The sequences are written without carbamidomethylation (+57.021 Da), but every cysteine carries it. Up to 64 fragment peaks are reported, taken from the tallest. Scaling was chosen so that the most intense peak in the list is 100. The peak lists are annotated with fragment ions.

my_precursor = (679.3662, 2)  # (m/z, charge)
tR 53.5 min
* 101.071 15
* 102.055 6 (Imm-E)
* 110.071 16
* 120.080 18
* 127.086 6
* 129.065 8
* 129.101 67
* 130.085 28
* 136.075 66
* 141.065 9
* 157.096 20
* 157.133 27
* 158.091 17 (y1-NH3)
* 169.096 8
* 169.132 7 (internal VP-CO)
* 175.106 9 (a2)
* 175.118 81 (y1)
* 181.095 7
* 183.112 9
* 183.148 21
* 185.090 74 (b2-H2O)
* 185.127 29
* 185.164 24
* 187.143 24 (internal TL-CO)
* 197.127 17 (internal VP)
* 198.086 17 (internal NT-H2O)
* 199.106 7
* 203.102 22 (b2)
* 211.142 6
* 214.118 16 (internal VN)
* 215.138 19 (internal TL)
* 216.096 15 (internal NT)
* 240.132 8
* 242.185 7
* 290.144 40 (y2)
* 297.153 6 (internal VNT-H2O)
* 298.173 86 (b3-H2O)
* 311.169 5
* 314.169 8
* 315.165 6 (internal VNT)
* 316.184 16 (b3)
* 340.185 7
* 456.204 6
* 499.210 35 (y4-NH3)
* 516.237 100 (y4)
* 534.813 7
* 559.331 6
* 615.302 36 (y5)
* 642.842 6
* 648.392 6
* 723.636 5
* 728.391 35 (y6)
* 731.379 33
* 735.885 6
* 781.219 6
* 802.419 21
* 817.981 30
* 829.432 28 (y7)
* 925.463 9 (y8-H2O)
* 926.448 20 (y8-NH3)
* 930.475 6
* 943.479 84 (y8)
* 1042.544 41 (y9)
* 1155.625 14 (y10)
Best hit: TTLVNTLVPEDR
Match confidence: very high, 99%
Alternatives: none close
Calculated mass: 1356.7249 Da
Precursor error: -5.2 ppm
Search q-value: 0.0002
Organism: Streptomyces coelicolor
Neutral mass: 1356.718 Da

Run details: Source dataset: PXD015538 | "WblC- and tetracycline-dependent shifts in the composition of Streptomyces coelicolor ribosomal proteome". This one is from Streptomyces coelicolor A3(2). Sample conditions: strain: A3(2); material: 70S ribosome fraction; genotype: wild type; treatment: untreated. The sample was digested using trypsin. Instrument used: Q Exactive. Fragmentation used: HCD.